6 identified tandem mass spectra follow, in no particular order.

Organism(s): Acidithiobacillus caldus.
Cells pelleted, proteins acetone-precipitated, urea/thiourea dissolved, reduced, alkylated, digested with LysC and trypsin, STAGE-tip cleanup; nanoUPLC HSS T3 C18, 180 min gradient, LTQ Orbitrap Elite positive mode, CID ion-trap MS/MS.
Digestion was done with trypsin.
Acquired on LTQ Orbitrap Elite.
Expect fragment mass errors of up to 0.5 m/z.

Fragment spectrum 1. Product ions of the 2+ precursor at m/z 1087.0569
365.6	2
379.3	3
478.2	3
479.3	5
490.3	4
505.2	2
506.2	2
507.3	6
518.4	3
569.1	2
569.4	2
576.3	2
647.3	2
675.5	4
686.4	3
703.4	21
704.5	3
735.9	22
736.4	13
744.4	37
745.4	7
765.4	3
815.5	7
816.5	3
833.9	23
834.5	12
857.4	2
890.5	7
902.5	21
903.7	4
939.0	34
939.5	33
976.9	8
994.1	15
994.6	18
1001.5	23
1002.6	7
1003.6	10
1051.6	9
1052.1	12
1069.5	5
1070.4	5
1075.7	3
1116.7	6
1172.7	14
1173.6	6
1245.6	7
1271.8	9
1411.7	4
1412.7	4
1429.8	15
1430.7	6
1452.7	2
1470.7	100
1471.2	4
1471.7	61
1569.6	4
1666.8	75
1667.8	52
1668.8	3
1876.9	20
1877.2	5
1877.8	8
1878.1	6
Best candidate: APQPLPVPQEDVSAPAAGSWR
ID confidence: very strong, 99%
Formula: C97H149N27O30 | Error: +1.3 ppm | Neutral mass: 2172.099 Da
Fragment matches: 505.2 -> y4 | 647.3 -> y6 +AA | 744.4 -> y7 +P | 815.5 -> y8 +A | 902.5 -> y9 +S | 1001.5 -> y10 +V | 1245.6 -> y12 +ED | 1470.7 -> y14 +PQ | 735.9 -> y14 2+ | 1569.6 -> y15 +V | 1666.8 -> y16 +P | 833.9 -> y16 2+ | 890.5 -> y17 2+ +L | 1876.9 -> y18 +P | 939.0 -> y18 2+ | 1051.6 -> y20 2+ +PQ | 507.3 -> b5 | 703.4 -> b7 +PV | 1172.7 -> b11 | 1271.8 -> b12 +V | 1429.8 -> b14 +SA | 1452.7 -> y14-H2O | 994.1 -> y19-H2O 2+ | 490.3 -> b5-NH3 | 686.4 -> b7-NH3 | 1411.7 -> b14-H2O | 479.3 -> a5 | 675.5 -> a7 | 704.5 -> b7 iso1 | 745.4 -> y7 iso1 | 816.5 -> y8 iso1 | 903.7 -> y9 iso1 | 1002.6 -> y10 iso1 | 1173.6 -> b11 iso1 | 1430.7 -> b14 iso1 | 1667.8 -> y16 iso1

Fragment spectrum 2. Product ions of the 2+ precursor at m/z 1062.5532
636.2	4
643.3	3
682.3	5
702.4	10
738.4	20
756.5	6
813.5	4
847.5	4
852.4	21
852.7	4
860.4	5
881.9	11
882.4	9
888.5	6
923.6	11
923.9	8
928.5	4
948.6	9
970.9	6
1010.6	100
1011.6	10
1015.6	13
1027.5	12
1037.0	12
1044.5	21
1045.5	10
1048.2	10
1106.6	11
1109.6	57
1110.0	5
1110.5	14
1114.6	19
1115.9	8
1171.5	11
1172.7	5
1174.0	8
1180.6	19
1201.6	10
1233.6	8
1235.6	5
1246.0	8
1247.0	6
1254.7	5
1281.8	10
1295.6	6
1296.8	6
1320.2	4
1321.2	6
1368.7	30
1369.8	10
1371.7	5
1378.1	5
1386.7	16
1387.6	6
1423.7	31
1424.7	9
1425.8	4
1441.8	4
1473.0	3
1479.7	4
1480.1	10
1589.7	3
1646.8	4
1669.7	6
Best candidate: LLDIDWSTAVSANPYLAFK
ID confidence: very strong, 99%
Formula: C100H150N22O29 | Error: -1.0 ppm | Neutral mass: 2123.092 Da
Fragment matches: 852.4 -> y7 | 923.6 -> y8 +A | 1010.6 -> y9 +S | 1109.6 -> y10 +V | 1180.6 -> y11 +A | 1281.8 -> y12 +T | 1368.7 -> y13 +S | 1669.7 -> y15 +DW | 756.5 -> b6 | 1015.6 -> b9 +STA | 1114.6 -> b10 +V | 1201.6 -> b11 +S | 1386.7 -> b13 +AN | 1646.8 -> b15 +PY | 1254.7 -> b12-H2O | 738.4 -> y6 or b6-H2O | 1011.6 -> y9 iso1 | 1369.8 -> y13 iso1 | 1387.6 -> b13 iso1

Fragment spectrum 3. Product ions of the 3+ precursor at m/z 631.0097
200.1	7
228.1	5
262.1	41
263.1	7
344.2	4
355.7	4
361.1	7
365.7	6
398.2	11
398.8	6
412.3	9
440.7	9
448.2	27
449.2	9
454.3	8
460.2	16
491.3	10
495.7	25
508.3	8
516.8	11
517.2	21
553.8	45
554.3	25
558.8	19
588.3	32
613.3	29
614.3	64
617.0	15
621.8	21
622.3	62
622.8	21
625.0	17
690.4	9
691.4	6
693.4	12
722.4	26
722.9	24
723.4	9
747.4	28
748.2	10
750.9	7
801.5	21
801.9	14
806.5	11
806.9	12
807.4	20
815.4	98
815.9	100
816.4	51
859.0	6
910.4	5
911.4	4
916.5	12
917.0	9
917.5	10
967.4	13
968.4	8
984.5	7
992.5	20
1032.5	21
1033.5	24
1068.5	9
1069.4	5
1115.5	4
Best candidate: RRVLANLTGYGLEGESR
ID confidence: very strong, 99%
Formula: C80H135N27O26 | Error: +0.1 ppm | Neutral mass: 1890.007 Da
Fragment matches: 262.1 -> y2 +SR | 448.2 -> y4 +GE | 690.4 -> y6 +LE | 747.4 -> y7 +G | 910.4 -> y8 +Y | 967.4 -> y9 +G | 1068.5 -> y10 +T | 412.3 -> b3 +RRV | 355.7 -> b6 2+ +LAN | 491.3 -> b9 2+ +LTG | 722.4 -> b13 2+ | 750.9 -> b14 2+ +G | 815.9 -> b15 2+ +E | 508.3 -> b4-NH3 | 693.4 -> b6-NH3 | 806.5 -> b7-NH3 or b15-H2O 2+ | 449.2 -> y4 iso1 | 748.2 -> y7 iso1 | 968.4 -> y9 iso1 | 1069.4 -> y10 iso1

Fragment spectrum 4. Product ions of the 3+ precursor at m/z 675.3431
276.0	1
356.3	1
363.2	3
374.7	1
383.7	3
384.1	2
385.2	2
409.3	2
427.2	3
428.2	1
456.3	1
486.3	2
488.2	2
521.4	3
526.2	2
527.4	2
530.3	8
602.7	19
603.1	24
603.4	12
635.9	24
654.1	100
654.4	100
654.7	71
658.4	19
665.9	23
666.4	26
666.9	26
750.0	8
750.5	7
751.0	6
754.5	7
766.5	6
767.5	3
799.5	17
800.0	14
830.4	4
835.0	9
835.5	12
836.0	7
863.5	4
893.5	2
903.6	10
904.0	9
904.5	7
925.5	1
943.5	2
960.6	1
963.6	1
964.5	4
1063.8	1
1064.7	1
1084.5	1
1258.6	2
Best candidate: AM[+15.9949]HAVIDRNPHHGIHFR
ID confidence: strong, 90%
Formula: C88H134N32O22S | Error: +0.2 ppm | Neutral mass: 2023.007 Da
Fragment matches: 766.5 -> y6 | 383.7 -> y6 2+ | 903.6 -> y7 +H | 635.9 -> y10 2+ +RNP | 750.0 -> y12 2+ +ID | 799.5 -> y13 2+ +V | 835.0 -> y14 2+ +A | 603.1 -> y15 3+ +H | 427.2 -> b4 | 526.2 -> b5 +V | 754.5 -> b7 +ID | 1258.6 -> b11 | 767.5 -> y6 iso1

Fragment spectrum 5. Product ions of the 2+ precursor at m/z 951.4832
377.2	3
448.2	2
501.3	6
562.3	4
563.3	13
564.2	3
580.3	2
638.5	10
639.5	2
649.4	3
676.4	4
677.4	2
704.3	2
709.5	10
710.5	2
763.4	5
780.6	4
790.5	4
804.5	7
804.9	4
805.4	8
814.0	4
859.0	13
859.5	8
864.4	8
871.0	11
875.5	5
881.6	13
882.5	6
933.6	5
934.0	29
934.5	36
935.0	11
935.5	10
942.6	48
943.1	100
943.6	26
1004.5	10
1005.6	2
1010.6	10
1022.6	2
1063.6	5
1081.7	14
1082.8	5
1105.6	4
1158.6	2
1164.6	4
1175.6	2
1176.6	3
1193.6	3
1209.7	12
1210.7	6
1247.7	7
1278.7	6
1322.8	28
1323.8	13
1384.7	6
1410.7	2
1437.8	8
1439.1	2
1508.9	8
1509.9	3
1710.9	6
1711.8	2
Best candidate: QGHAADLQAETAAHNIVR
ID confidence: very strong, 99%
Formula: C79H128N28O27 | Error: +0.8 ppm | Neutral mass: 1900.952 Da
Fragment matches: 501.3 -> y4 | 638.5 -> y5 +H | 709.5 -> y6 +A | 780.6 -> y7 +A | 881.6 -> y8 +T | 1010.6 -> y9 +E | 1081.7 -> y10 +A | 1209.7 -> y11 +Q | 1322.8 -> y12 +L | 1437.8 -> y13 +D | 1508.9 -> y14 +A | 790.5 -> y15 2+ +A | 859.0 -> y16 2+ +H | 580.3 -> b6 | 1193.6 -> b12 | 763.4 -> y7-NH3 | 1063.6 -> y10-H2O | 377.2 -> b4-NH3 | 448.2 -> b5-NH3 | 562.3 -> b6-H2O | 563.3 -> b6-NH3 | 676.4 -> b7-NH3 | 804.5 -> b8-NH3 | 875.5 -> b9-NH3 | 1004.5 -> b10-NH3 | 1105.6 -> b11-NH3 | 1175.6 -> b12-H2O | 1176.6 -> b12-NH3 | 1247.7 -> b13-NH3 | 1384.7 -> b14-NH3 | 1710.9 -> b17-NH3 | 942.6 -> precursor-H2O 2+ | 564.2 -> b6-NH3 iso1 | 639.5 -> y5 iso1 | 677.4 -> b7-NH3 iso1 | 710.5 -> y6 iso1 | 882.5 -> y8 iso1 | 1005.6 -> b10-NH3 iso1 | 1082.8 -> y10 iso1 | 1210.7 -> y11 iso1 | 1323.8 -> y12 iso1 | 1509.9 -> y14 iso1 | 1711.8 -> b17-NH3 iso1

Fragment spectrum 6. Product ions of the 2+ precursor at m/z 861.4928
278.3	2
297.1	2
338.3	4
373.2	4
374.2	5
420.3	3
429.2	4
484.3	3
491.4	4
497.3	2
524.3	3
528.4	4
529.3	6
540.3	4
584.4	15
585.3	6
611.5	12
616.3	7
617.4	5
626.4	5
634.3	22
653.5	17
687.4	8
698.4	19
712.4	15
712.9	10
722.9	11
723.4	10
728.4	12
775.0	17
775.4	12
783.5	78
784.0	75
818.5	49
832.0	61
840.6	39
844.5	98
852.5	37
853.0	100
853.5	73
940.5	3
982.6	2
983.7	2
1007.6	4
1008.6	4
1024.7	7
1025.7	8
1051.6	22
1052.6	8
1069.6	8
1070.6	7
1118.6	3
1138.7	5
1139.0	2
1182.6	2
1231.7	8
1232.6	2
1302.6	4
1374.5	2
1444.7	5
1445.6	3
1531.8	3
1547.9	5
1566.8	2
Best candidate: RVIQREIENPLAQR
ID confidence: very strong, 99%
Formula: C73H128N26O22 | Error: +0.8 ppm | Neutral mass: 1720.971 Da
Fragment matches: 374.2 -> y3 +AQR | 584.4 -> y5 +PL | 698.4 -> y6 +N | 940.5 -> y8 +IE | 1069.6 -> y9 +E | 783.5 -> y13 2+ | 497.3 -> b4 | 653.5 -> b5 +R | 1024.7 -> b8 +EIE | 1138.7 -> b9 +N | 1051.6 -> y9-H2O | 1007.6 -> b8-NH3 | 852.5 -> precursor-H2O 2+ | 585.3 -> y5 iso1